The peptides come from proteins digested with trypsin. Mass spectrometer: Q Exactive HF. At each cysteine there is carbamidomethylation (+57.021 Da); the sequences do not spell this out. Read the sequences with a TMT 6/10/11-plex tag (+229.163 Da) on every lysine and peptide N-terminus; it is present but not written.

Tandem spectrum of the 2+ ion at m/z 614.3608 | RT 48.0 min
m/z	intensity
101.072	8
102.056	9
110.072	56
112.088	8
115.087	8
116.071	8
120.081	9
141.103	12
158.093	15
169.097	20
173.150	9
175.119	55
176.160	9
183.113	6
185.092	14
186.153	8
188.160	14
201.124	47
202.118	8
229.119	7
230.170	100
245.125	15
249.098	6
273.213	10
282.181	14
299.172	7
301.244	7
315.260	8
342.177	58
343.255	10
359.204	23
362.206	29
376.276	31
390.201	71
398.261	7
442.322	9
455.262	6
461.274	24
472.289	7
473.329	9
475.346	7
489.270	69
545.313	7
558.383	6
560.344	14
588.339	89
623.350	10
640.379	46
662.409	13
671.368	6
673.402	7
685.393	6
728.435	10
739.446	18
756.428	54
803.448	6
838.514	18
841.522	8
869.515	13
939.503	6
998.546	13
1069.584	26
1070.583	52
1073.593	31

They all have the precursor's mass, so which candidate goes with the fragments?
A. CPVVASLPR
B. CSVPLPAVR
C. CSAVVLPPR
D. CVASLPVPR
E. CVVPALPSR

Option E. Matched b and y ion counts: 6 for A, 3 for B, 3 for C, 5 for D and 12 for E.

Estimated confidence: 99%
Assigned peaks:
| m/z | ion |
|---|---|
| 112.088 | imm R-NH3 |
| 141.103 | PA-CO internal |
| 158.093 | y1-NH3 |
| 169.097 | PA internal |
| 175.119 | y1 |
| 185.092 | PS internal |
| 230.170 | cleaved tag |
| 245.125 | y2-NH3 |
| 282.181 | PAL internal |
| 342.177 | y3-NH3 |
| 359.204 | y3 |
| 362.206 | a1 |
| 390.201 | b1 |
| 455.262 | y4-NH3 |
| 461.274 | a2 |
| 472.289 | y4 |
| 489.270 | b2 |
| 560.344 | a3 |
| 588.339 | b3 |
| 623.350 | y6-NH3 |
| 640.379 | y6 |
| 685.393 | b4 |
| 728.435 | a5 |
| 739.446 | y7 |
| 756.428 | b5 |
| 838.514 | y8 |
| 841.522 | a6 |
| 869.515 | b6 |